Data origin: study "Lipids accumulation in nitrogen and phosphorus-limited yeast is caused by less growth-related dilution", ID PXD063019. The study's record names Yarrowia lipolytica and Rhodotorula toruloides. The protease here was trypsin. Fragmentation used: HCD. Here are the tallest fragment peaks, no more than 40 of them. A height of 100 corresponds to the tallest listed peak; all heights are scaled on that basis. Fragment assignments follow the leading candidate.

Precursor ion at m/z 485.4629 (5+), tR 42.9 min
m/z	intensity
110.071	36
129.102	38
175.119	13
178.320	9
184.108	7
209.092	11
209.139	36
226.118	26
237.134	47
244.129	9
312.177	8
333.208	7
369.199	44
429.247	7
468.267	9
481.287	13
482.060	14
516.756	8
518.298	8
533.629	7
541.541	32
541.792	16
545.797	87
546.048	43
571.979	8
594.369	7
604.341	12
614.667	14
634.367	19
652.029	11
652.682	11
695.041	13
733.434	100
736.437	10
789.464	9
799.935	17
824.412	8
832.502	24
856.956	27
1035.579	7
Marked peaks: [(110.07, "H immonium"), (175.12, "y1"), (226.12, "b2-H2O"), (244.13, "b2"), (312.18, "y2"), (369.20, "y3"), (468.27, "y4"), (482.06, "precursor-NH3^5"), (516.76, "y10^2"), (571.98, "b15^3"), (614.67, "b17^3"), (652.03, "y18^3"), (652.68, "b18^3"), (695.04, "y19^3"), (824.41, "y8")]
Candidate: DKPEERPTVLLLHANAGNVGHR
P(correct): 99%
Elemental formula: C104H171N35O32
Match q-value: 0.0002
Measured neutral mass: 2422.278 Da
Residues whose order the peaks leave open: D1-K2, E5-L12, H13-A14, A16-G17